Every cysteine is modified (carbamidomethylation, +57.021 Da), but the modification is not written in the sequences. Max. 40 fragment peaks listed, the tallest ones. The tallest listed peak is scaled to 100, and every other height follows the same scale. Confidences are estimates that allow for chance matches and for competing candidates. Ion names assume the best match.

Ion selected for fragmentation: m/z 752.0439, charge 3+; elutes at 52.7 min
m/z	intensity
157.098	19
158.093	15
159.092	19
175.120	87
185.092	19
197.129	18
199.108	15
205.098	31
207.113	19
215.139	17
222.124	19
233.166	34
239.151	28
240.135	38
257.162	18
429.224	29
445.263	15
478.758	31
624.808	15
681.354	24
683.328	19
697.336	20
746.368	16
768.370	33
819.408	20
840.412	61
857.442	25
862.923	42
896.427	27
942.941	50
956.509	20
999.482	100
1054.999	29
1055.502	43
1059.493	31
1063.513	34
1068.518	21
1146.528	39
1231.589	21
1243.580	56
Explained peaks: y1-NH3 158.093; immonium W 159.092; y1 175.120; int VP 197.129; b2-H2O 239.151; b2-NH3 240.135; b2 257.162; y6++ 429.224; y3 445.263; y7++ 478.758; y9++ 624.808; y10++ 681.354; int PWENR 683.328; prec-NH3+++ 746.368; y12++ 819.408; y6-NH3 840.412; y6 857.442; y13++ 862.923; b14-H2O++ 896.427; y14++ 942.941; y7 956.509; y15++ 999.482; y16-NH3++ 1054.999; y16-NH3++ isotope 1055.502; y16++ 1063.513; y8-NH3 1068.518; y9-NH3 1231.589
Leading candidate: KQLCSFEIYEVPWENRR (0.99)
PTMs: only the fixed ones; Formula: C101H152N28O29S; Theoretical neutral mass: 2253.1001 Da; Share of listed intensity explained: 71%; Bonds covered: 11 of 16; Precursor neutral mass: 2253.110 Da; Residues whose order the peaks leave open: F6-E7, Y9-E10, P12-E14, N15-R16
Apparently also in the isolation window: FLPSYQAVEYMR/2 at m/z 752.37, with y5 697.336; y6 768.370; y8 1059.493; y9 1146.528; y10 1243.580

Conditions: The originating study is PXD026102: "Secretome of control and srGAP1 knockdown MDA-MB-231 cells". Source species: Homo sapiens. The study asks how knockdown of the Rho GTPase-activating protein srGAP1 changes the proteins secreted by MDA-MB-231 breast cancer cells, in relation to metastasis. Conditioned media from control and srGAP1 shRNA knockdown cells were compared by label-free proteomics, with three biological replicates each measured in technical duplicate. The sample: strain: MDA-MB-231; material: conditioned medium (secretome); health: breast cancer; time: 48 h conditioning. Proteins were digested with trypsin. For these measurements the instrument was Q Exactive HF.